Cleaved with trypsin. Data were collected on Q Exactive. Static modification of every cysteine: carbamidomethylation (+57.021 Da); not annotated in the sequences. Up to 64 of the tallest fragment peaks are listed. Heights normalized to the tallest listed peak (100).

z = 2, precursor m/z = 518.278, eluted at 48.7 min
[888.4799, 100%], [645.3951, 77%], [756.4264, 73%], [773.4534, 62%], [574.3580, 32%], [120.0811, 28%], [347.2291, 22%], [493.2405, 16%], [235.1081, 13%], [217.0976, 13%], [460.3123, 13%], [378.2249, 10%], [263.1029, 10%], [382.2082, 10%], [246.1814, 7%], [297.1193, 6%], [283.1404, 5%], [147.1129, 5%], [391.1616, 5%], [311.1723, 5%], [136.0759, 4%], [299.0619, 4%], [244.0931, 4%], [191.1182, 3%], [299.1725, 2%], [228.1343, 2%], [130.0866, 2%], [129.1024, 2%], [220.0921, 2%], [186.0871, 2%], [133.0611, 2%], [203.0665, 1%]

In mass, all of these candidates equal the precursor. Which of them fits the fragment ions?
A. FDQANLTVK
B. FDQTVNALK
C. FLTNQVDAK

Pick A, FDQANLTVK.

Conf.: 99%
Assigned peaks:
mz,ion
147.1129,y1
246.1814,y2
347.2291,y3
460.3123,y4
574.3580,y5
645.3951,y6
773.4534,y7
888.4799,y8
263.1029,b2
391.1616,b3
129.1024,y1-H2O
130.0866,y1-NH3
756.4264,y7-NH3
378.2249,y7-H2O++
235.1081,a2
186.0871,int AN
228.1343,int NL
244.0931,int DQ
299.1725,int ANL
120.0811,F immonium